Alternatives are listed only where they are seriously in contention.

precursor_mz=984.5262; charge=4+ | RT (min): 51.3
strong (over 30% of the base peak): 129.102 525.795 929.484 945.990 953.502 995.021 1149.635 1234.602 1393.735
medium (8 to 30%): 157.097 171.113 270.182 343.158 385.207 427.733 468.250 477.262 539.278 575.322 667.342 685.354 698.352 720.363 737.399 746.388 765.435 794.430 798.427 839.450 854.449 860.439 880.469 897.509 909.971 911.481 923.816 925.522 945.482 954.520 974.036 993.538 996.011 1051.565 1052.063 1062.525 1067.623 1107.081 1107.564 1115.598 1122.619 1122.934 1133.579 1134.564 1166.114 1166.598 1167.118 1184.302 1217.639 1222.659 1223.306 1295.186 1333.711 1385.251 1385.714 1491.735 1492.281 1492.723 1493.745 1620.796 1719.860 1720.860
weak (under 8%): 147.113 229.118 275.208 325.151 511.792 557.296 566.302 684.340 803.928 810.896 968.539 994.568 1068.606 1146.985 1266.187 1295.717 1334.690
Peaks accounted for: 147.11 = y1 +K, 275.21 = y2 +K, 720.36 = y6, 1062.53 = y9 +DQV, 1133.58 = y10 +A, 1234.60 = y11 +T, 667.34 = y12^2+ +V, 1491.74 = y14 +GT, 1620.80 = y15 +E, 810.90 = y15^2+, 1719.86 = y16 +V, 860.44 = y16^2+, 909.97 = y17^2+ +V, 945.48 = y18^2+ +A, 995.02 = y19^2+ +V, 1051.57 = y20^2+ +L, 1115.60 = y21^2+ +Q, 1166.11 = y22^2+ +T, 1266.19 = y24^2+ +SL, 1393.74 = y27^2+ +PTG, 929.48 = y27^3+, 1122.62 = y32^3+, 1184.30 = y35^3+ +GGA, 157.10 = b2 +GV, 270.18 = b3 +L, 385.21 = b4 +D, 698.35 = b8, 854.45 = b9 +R, 427.73 = b9^2+, 953.50 = b10 +V, 477.26 = b10^2+, 525.80 = b11^2+ +P, 1149.64 = b12 +V, 575.32 = b12^2+, 746.39 = b16^2+, 974.04 = b20^2+, 1222.66 = b25^2+, 1107.08 = y21-NH3^2+, 468.25 = b10-H2O^2+, 737.40 = b16-H2O^2+, 794.43 = b17-NH3^2+, 129.10 = a2, 925.52 = a10, 171.11 = VA internal, 229.12 = LD internal, 557.30 = PTGSLT internal, 945.99 = y18^2+ 13C, 1052.06 = y20^2+ 13C, 1720.86 = y16 13C
Possible sequences:
* GVLDGGAQRVPVPTGSLTQLVAVVEGTVTADQVNEAMKK: secure
Modified residues: none
Theoretical neutral mass: 3934.0834 Da
Mass error: -1.9 ppm
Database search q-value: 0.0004
From protein: Glyceraldehyde-3-phosphate dehydrogenase (gap, A0A4P9CD46)
Species: Eubacterium maltosivorans
Precursor neutral mass: 3934.076 Da
Stretches of unproven order: G1-V2, G5-A7, P13-G15, G26-T27, D31-V33, N34-M37

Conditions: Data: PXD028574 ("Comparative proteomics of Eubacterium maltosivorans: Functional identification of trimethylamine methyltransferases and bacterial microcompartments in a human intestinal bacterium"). Sample origin: Eubacterium maltosivorans. Cell pellets were sonicated, reduced (DTT), denatured (urea), alkylated (acrylamide), cleaned up by PAC on speedbeads, trypsin-digested overnight; peptides analysed by nanoLC-MS/MS on an Orbitrap Exploris 480. Recorded for this sample: material: cells; medium: basal medium with 2.5 g/L peptone and 2.5 g/L yeast extract; treatment: betaine; dose: 20 mM; time: late exponential phase. The enzyme used for digestion was trypsin. Which instrument and fragmentation? Orbitrap Exploris 480 and HCD.